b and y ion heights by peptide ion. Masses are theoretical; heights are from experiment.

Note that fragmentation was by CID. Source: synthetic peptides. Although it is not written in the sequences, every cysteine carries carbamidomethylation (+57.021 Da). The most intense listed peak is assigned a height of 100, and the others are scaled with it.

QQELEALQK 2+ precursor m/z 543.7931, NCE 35
230.150|1 [y4^2+]
257.124|5 [b2]
275.171|10 [y2]
351.213|1 [y6^2+]
386.167|2 [b3]
388.255|17 [y3]
415.735|11 [y7^2+]
459.293|100 [y4]
479.764|1 [y8^2+]
499.251|2 [b4]
588.335|81 [y5]
628.294|3 [b5]
699.331|1 [b6]
701.419|25 [y6]
812.415|3 [b7]
830.462|24 [y7]
940.473|4 [b8]
958.520|1 [y8]

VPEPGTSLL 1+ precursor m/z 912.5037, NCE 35
326.171|1 [b3]
332.218|1 [y3]
423.224|1 [b4]
433.266|1 [y4]
480.245|1 [b5]
490.287|1 [y5]
581.293|4 [b6]
587.340|100 [y6]
668.325|6 [b7]
716.383|3 [y7]
781.409|20 [b8]
813.435|9 [y8]

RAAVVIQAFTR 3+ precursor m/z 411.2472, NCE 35
150.095|1 [b3^2+]
175.119|5 [y1]
212.121|1 [y3^2+]
228.146|2 [b2]
247.640|7 [y4^2+]
249.163|7 [b5^2+]
276.167|10 [y2]
299.183|2 [b3]
305.705|100 [b6^2+]
311.669|39 [y5^2+]
368.211|37 [y6^2+]
369.735|74 [b7^2+]
398.251|9 [b4]
405.253|78 [b8^2+]
417.745|1 [y7^2+]
423.235|67 [y3]
467.279|6 [y8^2+]
478.787|12 [b9^2+]
494.272|100 [y4]
497.319|96 [b5]
502.798|10 [y9^2+]
529.311|13 [b10^2+]
610.404|29 [b6]
622.331|51 [y5]
735.415|3 [y6]
738.462|6 [b7]
809.499|1 [b8]

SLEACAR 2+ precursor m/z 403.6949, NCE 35
175.119|8 [y1]
201.123|42 [b2]
239.116|1 [y4^2+]
246.156|4 [y2]
303.637|6 [y5^2+]
330.166|14 [b3]
360.179|3 [y6^2+]
477.224|26 [y4]
561.234|2 [b5]
606.266|100 [y5]
632.271|2 [b6]
719.350|1 [y6]

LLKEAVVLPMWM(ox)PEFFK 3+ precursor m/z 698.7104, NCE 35
221.128|1 [y3^2+]
227.175|3 [b2]
278.179|1 [b5^2+]
294.181|3 [y2]
334.176|1 [y5^2+]
355.270|12 [b3]
377.247|1 [b7^2+]
433.789|6 [b8^2+]
441.250|4 [y3]
482.315|10 [b9^2+]
484.313|5 [b4]
555.350|12 [b5]
566.254|4 [y8^2+]
570.292|7 [y4]
614.780|100 [y9^2+]
654.419|17 [b6]
667.345|26 [y5]
671.322|74 [y10^2+]
714.393|4 [b12^2+]
720.856|4 [y11^2+]
753.487|32 [b7]
762.919|2 [b13^2+]
770.391|5 [y12^2+]
805.909|9 [y13^2+]
814.380|5 [y6]
827.441|5 [b14^2+]
866.571|62 [b8]
900.975|6 [b15^2+]
934.478|36 [y15^2+]
963.624|5 [b9]
991.020|2 [y16^2+]
1000.460|6 [y7]
1094.664|3 [b10]
1131.500|3 [y8]
1228.553|16 [y9]
1280.744|1 [b11]
1427.779|1 [b12]
1440.705|1 [y11]
1653.874|1 [b14]

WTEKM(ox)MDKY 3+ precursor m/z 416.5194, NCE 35
182.081|36 [y1]
213.105|1 [y3^2+]
273.140|1 [b4^2+]
278.625|3 [y4^2+]
288.134|11 [b2]
310.176|10 [y2]
346.657|3 [b5^2+]
352.143|15 [y5^2+]
416.191|1 [y6^2+]
417.177|1 [b3]
425.203|16 [y3]
469.691|3 [b7^2+]
480.712|88 [y7^2+]
531.236|100 [y8^2+]
545.272|3 [b4]
556.244|24 [y4]
692.307|1 [b5]
703.279|3 [y5]
823.348|1 [b6]
831.374|1 [y6]
938.375|1 [b7]

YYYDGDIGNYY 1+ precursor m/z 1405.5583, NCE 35
459.187|1 [y3]
490.197|3 [b3]
516.209|1 [y4]
605.224|4 [b4]
629.293|9 [y5]
662.246|2 [b5]
744.320|2 [y6]
777.273|14 [b6]
801.341|9 [y7]
890.357|35 [b7]
916.368|7 [y8]
947.378|14 [b8]
1061.421|32 [b9]
1079.432|20 [y9]
1224.484|100 [b10]
1242.495|2 [y10]